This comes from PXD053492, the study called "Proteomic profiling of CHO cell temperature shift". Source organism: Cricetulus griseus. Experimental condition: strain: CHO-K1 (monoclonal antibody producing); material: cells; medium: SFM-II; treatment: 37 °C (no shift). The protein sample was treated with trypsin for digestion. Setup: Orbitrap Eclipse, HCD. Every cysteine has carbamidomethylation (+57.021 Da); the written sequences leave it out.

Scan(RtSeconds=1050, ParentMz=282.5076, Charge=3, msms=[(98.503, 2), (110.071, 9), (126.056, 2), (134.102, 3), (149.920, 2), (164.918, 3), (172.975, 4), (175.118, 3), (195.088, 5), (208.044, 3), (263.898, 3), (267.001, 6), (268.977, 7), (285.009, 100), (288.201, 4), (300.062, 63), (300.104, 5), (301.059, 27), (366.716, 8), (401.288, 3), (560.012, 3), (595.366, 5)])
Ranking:
- LHGHLLR (0.90)
Formula: C38H64N14O8
Cleavages seen: 5 of 6
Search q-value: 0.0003
Source protein: Golgi integral membrane protein 4 (Golim4, G3HQ97)
Protein positions: 434-440
Organism: Cricetulus griseus
Neutral mass: 844.501 Da
Order not shown by the fragments: G3-H4
Peak labels:
y1 175.118
y2 288.201
y3 401.288
y5 595.366
y6^2+ 366.716
H immonium 110.071